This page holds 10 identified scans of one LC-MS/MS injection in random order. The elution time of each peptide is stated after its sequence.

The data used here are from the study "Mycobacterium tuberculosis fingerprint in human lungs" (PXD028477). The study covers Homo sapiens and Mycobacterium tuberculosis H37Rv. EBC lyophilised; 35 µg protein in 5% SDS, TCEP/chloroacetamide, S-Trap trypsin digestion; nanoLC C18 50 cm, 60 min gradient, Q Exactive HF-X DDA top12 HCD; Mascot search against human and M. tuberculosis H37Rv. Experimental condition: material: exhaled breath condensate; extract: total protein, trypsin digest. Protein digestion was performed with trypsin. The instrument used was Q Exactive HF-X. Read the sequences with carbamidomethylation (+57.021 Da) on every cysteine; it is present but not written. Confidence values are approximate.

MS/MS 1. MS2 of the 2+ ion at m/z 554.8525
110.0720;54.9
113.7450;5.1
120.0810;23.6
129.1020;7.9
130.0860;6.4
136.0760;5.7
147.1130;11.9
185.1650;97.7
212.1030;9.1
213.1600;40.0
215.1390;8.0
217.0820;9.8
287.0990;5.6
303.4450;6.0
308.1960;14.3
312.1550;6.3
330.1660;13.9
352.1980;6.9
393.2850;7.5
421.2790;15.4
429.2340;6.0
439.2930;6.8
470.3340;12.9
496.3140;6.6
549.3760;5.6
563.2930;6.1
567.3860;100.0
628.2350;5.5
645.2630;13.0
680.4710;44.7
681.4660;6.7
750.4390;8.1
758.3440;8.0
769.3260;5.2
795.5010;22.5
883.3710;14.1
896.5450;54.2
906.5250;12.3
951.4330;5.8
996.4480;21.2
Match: VLTDLPPLIK
Reliability: 99%
Alternative assignments: n/a
Identified fragments: y_1-H2O = 129.1020; y_1-NH3 = 130.0860; y_1 = 147.1130; a_2 = 185.1650; b_2 = 213.1600; LT internal = 215.1390; TD internal = 217.0820; LPP internal = 308.1960; LTD-H2O internal = 312.1550; LTD internal = 330.1660; LPPL internal = 421.2790; b_4 = 429.2340; y_4 = 470.3340; y_9-H2O^2 = 496.3140; y_5 = 567.3860; y_6 = 680.4710; y_7 = 795.5010; y_8 = 896.5450
Eluted at 56.1 min

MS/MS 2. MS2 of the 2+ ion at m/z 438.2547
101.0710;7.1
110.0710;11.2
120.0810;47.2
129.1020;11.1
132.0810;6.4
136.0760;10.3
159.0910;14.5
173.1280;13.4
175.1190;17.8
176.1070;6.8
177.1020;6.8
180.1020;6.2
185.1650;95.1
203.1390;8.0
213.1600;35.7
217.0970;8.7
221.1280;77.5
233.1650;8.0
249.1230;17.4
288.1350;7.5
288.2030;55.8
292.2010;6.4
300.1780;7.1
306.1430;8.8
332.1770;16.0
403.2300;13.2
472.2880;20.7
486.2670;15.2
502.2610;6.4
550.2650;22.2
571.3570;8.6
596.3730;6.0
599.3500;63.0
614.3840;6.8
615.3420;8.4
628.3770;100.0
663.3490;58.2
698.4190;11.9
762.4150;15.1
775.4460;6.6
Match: LVIM[Oxidation]DLR
Reliability: 99%
Alternative assignments: n/a
Identified fragments: y_1 = 175.1190; a_2 = 185.1650; b_2 = 213.1600; y_2 = 288.2030; y_5-CH4SO^2 = 300.1780; y_5^2 = 332.1770; y_3 = 403.2300; y_4-CH4SO = 486.2670; y_4 = 550.2650; y_5-CH4SO = 599.3500; y_5 = 663.3490; y_6-CH4SO = 698.4190; y_6 = 762.4150
Probably mixed in: TFGVSPLR, 2+, precursor 438.75. Ions: b_2 = 249.1230; b_3 = 306.1430; y_4 = 472.2880; y_5 = 571.3570; y_6 = 628.3770; y_7 = 775.4460
Eluted at 35.5 min

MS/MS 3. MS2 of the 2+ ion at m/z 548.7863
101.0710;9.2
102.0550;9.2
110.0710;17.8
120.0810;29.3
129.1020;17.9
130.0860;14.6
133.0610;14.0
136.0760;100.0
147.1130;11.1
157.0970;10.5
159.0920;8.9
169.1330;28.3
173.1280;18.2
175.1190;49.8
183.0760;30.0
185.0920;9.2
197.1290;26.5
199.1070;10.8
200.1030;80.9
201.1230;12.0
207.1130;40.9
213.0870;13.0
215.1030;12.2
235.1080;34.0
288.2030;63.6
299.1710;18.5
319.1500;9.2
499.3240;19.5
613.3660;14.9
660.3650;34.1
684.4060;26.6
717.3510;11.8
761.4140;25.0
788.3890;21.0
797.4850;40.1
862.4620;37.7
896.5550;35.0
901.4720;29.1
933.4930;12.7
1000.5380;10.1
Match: YATTGSLDIR
Reliability: 99%
Alternative assignments: n/a
Identified fragments: imm. Y = 136.0760; y_1 = 175.1190; a_2 = 207.1130; b_2 = 235.1080; y_2 = 288.2030; y_6 = 660.3650; y_7 = 761.4140; y_8 = 862.4620; y_9 = 933.4930
Eluted at 29.6 min

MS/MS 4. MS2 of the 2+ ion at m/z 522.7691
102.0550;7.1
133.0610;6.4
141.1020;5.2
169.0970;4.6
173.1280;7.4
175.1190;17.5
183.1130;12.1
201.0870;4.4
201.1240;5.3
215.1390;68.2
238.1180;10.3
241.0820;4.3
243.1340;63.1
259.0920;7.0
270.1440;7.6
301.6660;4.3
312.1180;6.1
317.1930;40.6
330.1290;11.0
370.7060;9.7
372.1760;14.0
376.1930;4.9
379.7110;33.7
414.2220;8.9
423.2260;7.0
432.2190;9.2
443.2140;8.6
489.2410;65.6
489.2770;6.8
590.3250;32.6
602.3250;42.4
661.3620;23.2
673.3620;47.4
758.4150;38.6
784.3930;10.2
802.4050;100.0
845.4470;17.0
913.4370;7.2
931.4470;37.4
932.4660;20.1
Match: IEEALGDAAR
Reliability: 99%
Alternative assignments: n/a
Identified fragments: imm. E = 102.0550; y_1 = 175.1190; EA internal = 201.0870; a_2 = 215.1390; EE-H2O internal = 241.0820; b_2 = 243.1340; EE internal = 259.0920; y_6^2 = 301.6660; EEA-H2O internal = 312.1180; y_3 = 317.1930; EEA internal = 330.1290; b_3 = 372.1760; y_4 = 432.2190; b_4 = 443.2140; y_5 = 489.2410; y_6 = 602.3250; y_7 = 673.3620; y_8-H2O = 784.3930; y_8 = 802.4050; y_9-H2O = 913.4370; y_9 = 931.4470
Probably mixed in: LSSPATLNSR, 2+, precursor 523.28. Ions: b_2 = 201.1240; y_3 = 376.1930; y_4 = 489.2770; y_5 = 590.3250; y_6 = 661.3620; y_7 = 758.4150; y_8 = 845.4470
Eluted at 21.4 min

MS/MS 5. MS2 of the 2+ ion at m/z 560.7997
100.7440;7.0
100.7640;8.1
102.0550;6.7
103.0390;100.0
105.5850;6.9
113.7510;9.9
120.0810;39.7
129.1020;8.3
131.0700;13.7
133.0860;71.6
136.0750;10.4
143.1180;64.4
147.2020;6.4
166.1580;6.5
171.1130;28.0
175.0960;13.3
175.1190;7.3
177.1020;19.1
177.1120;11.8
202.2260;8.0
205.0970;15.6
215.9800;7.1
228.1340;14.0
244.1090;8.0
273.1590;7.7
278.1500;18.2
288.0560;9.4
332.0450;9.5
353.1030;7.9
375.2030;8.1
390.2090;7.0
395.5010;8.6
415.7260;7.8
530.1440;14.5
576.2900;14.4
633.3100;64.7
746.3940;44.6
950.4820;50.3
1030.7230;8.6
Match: GIGFLGWNTR
Reliability: 99%
Alternative assignments: n/a
Identified fragments: imm. F = 120.0810; a_2 = 143.1180; b_2 = 171.1130; y_1 = 175.1190; GF-CO internal = 177.1020; GF internal = 205.0970; b_3 = 228.1340; GW internal = 244.1090; b_4 = 375.2030; y_3 = 390.2090; y_4 = 576.2900; y_5 = 633.3100; y_6 = 746.3940; y_8 = 950.4820
Eluted at 57.9 min

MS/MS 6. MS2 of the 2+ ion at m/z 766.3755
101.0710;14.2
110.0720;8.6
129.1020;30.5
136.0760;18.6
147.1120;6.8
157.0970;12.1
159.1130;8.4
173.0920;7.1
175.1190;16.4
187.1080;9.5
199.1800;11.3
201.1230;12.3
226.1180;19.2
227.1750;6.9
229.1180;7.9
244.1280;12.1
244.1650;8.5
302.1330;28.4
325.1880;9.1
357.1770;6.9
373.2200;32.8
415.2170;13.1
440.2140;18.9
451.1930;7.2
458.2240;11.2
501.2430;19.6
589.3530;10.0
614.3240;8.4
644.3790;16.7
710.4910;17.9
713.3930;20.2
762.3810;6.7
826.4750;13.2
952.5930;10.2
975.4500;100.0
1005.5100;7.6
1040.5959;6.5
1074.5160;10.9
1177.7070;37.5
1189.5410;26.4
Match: GVSVDVPENFDPTR
Reliability: 99%
Alternative assignments: n/a
Identified fragments: a_2 = 129.1020; b_2 = 157.0970; VS-CO internal = 159.1130; y_1 = 175.1190; VS internal = 187.1080; b_3-H2O = 226.1180; b_3 = 244.1280; SVD internal = 302.1330; b_4-H2O = 325.1880; y_3 = 373.2200; b_5-H2O = 440.2140; b_5 = 458.2240; y_8 = 975.4500; y_9 = 1074.5160; y_10 = 1189.5410
Eluted at 46.4 min

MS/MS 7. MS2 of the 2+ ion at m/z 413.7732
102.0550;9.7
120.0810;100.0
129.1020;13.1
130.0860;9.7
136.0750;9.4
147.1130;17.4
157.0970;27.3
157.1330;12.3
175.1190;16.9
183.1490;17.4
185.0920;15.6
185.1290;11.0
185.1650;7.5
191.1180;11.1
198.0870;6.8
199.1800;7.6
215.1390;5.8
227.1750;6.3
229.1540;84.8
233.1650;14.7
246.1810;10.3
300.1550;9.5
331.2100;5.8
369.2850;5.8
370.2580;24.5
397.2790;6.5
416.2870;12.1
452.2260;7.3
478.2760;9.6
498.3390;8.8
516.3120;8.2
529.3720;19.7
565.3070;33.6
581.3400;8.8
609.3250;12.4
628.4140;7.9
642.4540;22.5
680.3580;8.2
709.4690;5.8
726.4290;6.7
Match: SPLLAVVK
Reliability: 99%
Alternative assignments: n/a
Identified fragments: y_1-H2O = 129.1020; y_1-NH3 = 130.0860; y_1 = 147.1130; a_2 = 157.0970; b_2 = 185.0920; y_2-NH3 = 229.1540; y_2 = 246.1810; y_7^2 = 370.2580; LLAV internal = 397.2790; y_4 = 416.2870; y_5 = 529.3720; y_6 = 642.4540
Eluted at 38.2 min

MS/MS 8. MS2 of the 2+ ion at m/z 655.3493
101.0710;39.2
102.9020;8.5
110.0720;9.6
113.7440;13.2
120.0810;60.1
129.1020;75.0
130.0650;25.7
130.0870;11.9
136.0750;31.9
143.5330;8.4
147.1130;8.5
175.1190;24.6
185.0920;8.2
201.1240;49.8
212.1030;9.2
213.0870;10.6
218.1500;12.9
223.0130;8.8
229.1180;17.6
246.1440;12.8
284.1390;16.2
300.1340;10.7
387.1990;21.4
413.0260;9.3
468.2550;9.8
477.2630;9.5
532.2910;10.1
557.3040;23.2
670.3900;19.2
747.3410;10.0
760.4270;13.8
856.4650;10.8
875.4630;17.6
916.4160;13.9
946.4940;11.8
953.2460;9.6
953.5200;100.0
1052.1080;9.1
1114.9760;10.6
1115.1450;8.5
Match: DLQPWLAVPDR
Reliability: 99%
Alternative assignments: n/a
Identified fragments: imm. Q = 101.0710; y_1 = 175.1190; a_2 = 201.1240; b_2 = 229.1180; y_3 = 387.1990; y_4-H2O = 468.2550; y_8^2 = 477.2630; y_9-H2O^2 = 532.2910; y_5 = 557.3040; y_6 = 670.3900; y_7 = 856.4650; y_8 = 953.5200
Eluted at 59.3 min

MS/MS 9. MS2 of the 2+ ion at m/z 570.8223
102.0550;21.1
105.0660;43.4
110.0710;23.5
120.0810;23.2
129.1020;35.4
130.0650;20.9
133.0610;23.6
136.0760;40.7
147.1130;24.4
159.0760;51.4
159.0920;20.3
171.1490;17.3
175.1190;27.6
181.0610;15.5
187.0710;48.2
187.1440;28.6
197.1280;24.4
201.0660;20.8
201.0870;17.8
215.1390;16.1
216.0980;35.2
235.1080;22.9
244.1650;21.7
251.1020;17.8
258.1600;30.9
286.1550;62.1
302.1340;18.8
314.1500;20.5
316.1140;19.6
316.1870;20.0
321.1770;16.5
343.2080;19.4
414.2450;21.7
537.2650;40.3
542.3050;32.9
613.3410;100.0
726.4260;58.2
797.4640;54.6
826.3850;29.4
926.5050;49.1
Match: LTEALAQAPAR
Reliability: 99%
Alternative assignments: n/a
Identified fragments: imm. E = 102.0550; y_1 = 175.1190; a_2 = 187.1440; b_2-H2O = 197.1280; b_2 = 215.1390; TEA internal = 302.1340; a_3 = 316.1870; y_3 = 343.2080; y_4 = 414.2450; y_5 = 542.3050; y_6 = 613.3410; y_7 = 726.4260; y_8 = 797.4640; y_9 = 926.5050
Eluted at 24.5 min

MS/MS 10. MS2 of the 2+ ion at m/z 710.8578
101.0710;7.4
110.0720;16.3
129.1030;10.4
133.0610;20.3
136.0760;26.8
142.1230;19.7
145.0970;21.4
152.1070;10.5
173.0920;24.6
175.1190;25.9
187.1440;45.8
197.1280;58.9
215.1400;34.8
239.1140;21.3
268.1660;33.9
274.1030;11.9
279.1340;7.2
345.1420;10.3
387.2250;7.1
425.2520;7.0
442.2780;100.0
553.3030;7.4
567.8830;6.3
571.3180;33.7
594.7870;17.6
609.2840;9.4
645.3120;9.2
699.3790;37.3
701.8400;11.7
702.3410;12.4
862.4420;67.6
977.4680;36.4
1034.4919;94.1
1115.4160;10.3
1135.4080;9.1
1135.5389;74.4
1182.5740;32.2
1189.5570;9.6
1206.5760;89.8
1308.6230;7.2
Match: LTATGDYQEPGLR
Reliability: 99%
Alternative assignments: n/a
Identified fragments: imm. Q = 101.0710; imm. Y = 136.0760; TA-CO internal = 145.0970; TA internal = 173.0920; y_1 = 175.1190; a_2 = 187.1440; b_2-H2O = 197.1280; b_2 = 215.1400; b_3-H2O = 268.1660; TGD internal = 274.1030; ATGD internal = 345.1420; b_4 = 387.2250; y_4-NH3 = 425.2520; y_4 = 442.2780; y_5 = 571.3180; y_11-H2O^2 = 594.7870; y_12-H2O^2 = 645.3120; y_6 = 699.3790; parent-NH3^2 = 702.3410; y_7 = 862.4420; y_8 = 977.4680; y_9 = 1034.4919; y_10 = 1135.5389; y_11-NH3 = 1189.5570; y_11 = 1206.5760
Eluted at 30.3 min